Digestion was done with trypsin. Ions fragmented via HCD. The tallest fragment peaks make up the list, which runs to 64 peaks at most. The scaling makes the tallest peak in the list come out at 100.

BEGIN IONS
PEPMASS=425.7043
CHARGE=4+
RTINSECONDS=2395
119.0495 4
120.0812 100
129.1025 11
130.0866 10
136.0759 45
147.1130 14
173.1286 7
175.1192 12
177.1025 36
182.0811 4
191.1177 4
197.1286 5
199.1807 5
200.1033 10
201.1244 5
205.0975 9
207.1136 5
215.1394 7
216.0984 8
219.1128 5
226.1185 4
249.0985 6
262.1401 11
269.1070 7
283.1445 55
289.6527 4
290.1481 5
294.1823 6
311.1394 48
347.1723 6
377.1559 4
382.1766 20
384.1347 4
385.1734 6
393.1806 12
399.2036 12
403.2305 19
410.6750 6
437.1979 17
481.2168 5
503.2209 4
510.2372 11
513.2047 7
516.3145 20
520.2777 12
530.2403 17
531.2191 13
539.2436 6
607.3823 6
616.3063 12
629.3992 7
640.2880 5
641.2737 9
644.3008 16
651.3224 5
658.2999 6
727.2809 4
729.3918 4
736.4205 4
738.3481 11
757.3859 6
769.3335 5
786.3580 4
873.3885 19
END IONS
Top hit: YFAQIGFSQQHMDK, very strong, 99%
Formula: C77H110N20O22S
Theoretical neutral mass: 1698.7824 Da
Identified fragments: [(120.0812, "imm. F"), (283.1445, "a2"), (311.1394, "b2"), (136.0759, "imm. Y"), (177.1025, "int GF-CO"), (382.1766, "b3"), (873.3885, "y7"), (530.2403, "y4"), (437.1979, "y7^2"), (147.1130, "y1"), (393.1806, "y3"), (262.1401, "y2"), (129.1025, "y1-H2O"), (510.2372, "b4"), (200.1033, "int AQ"), (130.0866, "y1-NH3"), (641.2737, "y5-NH3"), (205.0975, "int GF"), (216.0984, "int SQ"), (269.1070, "int HM"), (539.2436, "y9^2"), (658.2999, "y5"), (347.1723, "int FAQ"), (385.1734, "y6-NH3^2"), (769.3335, "y6-NH3"), (481.2168, "int SQQH"), (219.1128, "int FA"), (640.2880, "y5-H2O"), (384.1347, "int HMD"), (191.1177, "int FA-CO"), (786.3580, "y6")]